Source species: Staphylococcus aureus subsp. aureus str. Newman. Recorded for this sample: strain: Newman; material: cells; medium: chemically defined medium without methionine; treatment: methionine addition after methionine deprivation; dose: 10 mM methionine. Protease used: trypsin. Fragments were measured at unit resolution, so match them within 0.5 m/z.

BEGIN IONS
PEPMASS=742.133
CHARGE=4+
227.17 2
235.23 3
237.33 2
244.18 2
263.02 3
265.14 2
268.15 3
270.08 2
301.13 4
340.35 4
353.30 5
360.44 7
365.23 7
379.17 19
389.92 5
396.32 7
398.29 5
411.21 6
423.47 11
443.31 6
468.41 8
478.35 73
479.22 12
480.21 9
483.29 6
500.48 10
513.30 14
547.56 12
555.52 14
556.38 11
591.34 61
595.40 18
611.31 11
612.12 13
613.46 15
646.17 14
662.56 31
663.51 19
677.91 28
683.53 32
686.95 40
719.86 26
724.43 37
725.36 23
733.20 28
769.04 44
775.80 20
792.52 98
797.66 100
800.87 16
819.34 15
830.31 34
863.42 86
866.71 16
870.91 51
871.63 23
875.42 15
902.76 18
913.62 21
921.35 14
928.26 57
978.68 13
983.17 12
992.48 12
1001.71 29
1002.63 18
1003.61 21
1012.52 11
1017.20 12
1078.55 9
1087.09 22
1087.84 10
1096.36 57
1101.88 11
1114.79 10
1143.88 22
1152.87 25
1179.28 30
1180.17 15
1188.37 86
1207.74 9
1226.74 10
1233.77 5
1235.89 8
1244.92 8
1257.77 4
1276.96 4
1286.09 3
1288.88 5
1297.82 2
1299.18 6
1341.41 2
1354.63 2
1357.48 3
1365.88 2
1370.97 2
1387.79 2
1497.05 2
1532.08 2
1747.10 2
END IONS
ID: ELEKFDTFTNFLDVHQPELAIVFGR (almost certain, 99%)
Modified residues: none | Theoretical neutral mass: 2964.5022 Da | Explained intensity: 59% | Protein: DEAD-box ATP-dependent RNA helicase CshA (cshA, Q99SH6) | Location: 224-248 | Neutral mass: 2964.503 Da
Peak assignments: 379.17 y3+; 478.35 y4+; 479.22 y4+ isotope; 483.29 b4-NH3+; 500.48 b4+; 591.34 y5+; 662.56 y6+; 683.53 y12++; 686.95 b11++; 769.04 b19+++; 775.80 y7+; 797.66 y14++; 800.87 b13++; 830.31 b21+++; 863.42 b7+; 870.91 y15++; 928.26 y16++; 978.68 y17++; 983.17 b16++; 992.48 b8-H2O+; 1001.71 y9+; 1002.63 y9+ isotope; 1087.09 b18-H2O++; 1096.36 b18++; 1143.88 b19-H2O++; 1152.87 b19++; 1179.28 b20-H2O++; 1188.37 b20++; 1207.74 b10-H2O+; 1233.77 y21++; 1235.89 b21-H2O++; 1244.92 b21++; 1288.88 y22-H2O++; 1354.63 b11-H2O+; 1365.88 y12+